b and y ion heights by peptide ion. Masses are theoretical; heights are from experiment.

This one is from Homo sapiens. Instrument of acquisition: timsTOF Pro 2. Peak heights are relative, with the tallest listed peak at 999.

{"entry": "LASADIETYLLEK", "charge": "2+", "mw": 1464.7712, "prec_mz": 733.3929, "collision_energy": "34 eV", "ions": [[272.16,663,"b3"],[276.16,393,"y2"],[343.20,205,"b4"],[389.24,176,"y3"],[458.22,328,"b5"],[502.32,385,"y4"],[571.31,393,"b6"],[665.39,418,"y5"],[700.35,328,"b7"],[766.43,528,"y6"],[801.40,102,"b8"],[895.48,999,"y7"],[964.46,303,"b9"],[1008.56,651,"y8"],[1077.55,45,"b10"],[1123.59,565,"y9"],[1190.63,151,"b11"],[1194.63,426,"y10"],[1281.66,500,"y11"],[1352.69,143,"y12"]]}

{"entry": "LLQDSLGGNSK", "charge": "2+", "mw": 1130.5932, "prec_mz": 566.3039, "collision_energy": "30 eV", "ions": [[227.18,120,"b2"],[348.19,140,"y3"],[355.23,112,"b3"],[405.21,177,"y4"],[462.23,810,"y5"],[470.26,227,"b4"],[557.29,156,"b5"],[575.31,219,"y6"],[662.35,449,"y7"],[670.38,100,"b6"],[727.40,96,"b7"],[777.37,999,"y8"],[898.46,72,"b9"],[905.43,797,"y9"],[1018.52,255,"y10"]]}

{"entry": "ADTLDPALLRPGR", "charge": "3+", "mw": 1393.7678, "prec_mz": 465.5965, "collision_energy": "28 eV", "ions": [[288.12,36,"b3"],[329.19,107,"y3"],[356.23,69,"y6++"],[391.75,41,"y7++"],[401.20,25,"b4"],[440.28,999,"y8++"],[485.29,49,"y4"],[497.79,195,"y9++"],[516.23,42,"b5"],[554.34,128,"y10++"],[582.32,74,"b11++"],[598.38,74,"y5"],[604.86,129,"y11++"],[662.37,150,"y12++"],[711.46,56,"y6"],[782.50,30,"y7"],[879.55,54,"y8"],[994.58,31,"y9"]]}

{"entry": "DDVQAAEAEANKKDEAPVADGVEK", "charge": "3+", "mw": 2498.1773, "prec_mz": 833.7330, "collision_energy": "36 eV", "ions": [[330.13,472,"b3"],[375.22,488,"y3"],[407.72,921,"y8++"],[432.25,643,"y4"],[443.24,356,"y9++"],[458.19,465,"b4"],[529.23,108,"b5"],[547.27,302,"y5"],[600.26,713,"b6"],[618.31,364,"y6"],[629.32,534,"y12++"],[685.83,403,"b13++"],[693.37,449,"y13++"],[717.38,325,"y7"],[729.30,395,"b7"],[743.34,287,"b14++"],[750.39,697,"y14++"],[785.91,310,"y15++"],[814.43,395,"y8"],[843.38,387,"b16++"],[850.43,534,"y16++"],[885.47,349,"y9"],[885.95,310,"y17++"],[929.38,279,"b9"],[941.44,341,"b18++"],[950.47,589,"y18++"],[985.99,426,"y19++"],[1000.42,426,"b10"],[1014.51,163,"y10"],[1021.51,906,"y20++"],[1034.48,999,"b20++"],[1085.53,170,"y21++"],[1112.52,170,"b22++"],[1129.54,465,"y11"],[1135.07,472,"y22++"],[1257.63,472,"y12"]]}

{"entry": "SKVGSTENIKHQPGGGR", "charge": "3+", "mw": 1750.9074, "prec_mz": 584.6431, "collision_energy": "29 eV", "ions": [[655.35,738,"b12++"],[708.35,666,"y7"],[719.36,773,"y14++"],[760.89,654,"b15++"],[768.90,738,"y15++"],[803.39,999,"b8"],[836.45,155,"y8"]]}

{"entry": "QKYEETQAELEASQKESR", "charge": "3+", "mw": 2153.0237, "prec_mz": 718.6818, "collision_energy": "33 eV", "ions": [[262.15,300,"y2"],[390.18,140,"b6++"],[403.21,251,"y7++"],[420.22,293,"b3"],[467.73,454,"y8++"],[489.73,685,"b8++"],[519.29,349,"y4"],[524.28,489,"y9++"],[554.25,496,"b9++"],[610.79,272,"b10++"],[624.31,475,"y11++"],[647.35,531,"y5"],[675.31,154,"b11++"],[678.31,363,"b5"],[688.34,447,"y12++"],[710.83,468,"b12++"],[734.38,650,"y6"],[738.87,91,"y13++"],[779.36,203,"b6"],[803.39,230,"y14++"],[805.42,91,"y7"],[867.91,391,"y15++"],[934.46,328,"y8"],[946.95,447,"b16++"],[949.44,999,"y16++"],[978.45,77,"b8"],[1013.49,307,"y17++"],[1047.54,175,"y9"],[1107.50,147,"b9"],[1247.62,230,"y11"],[1349.62,251,"b11"]]}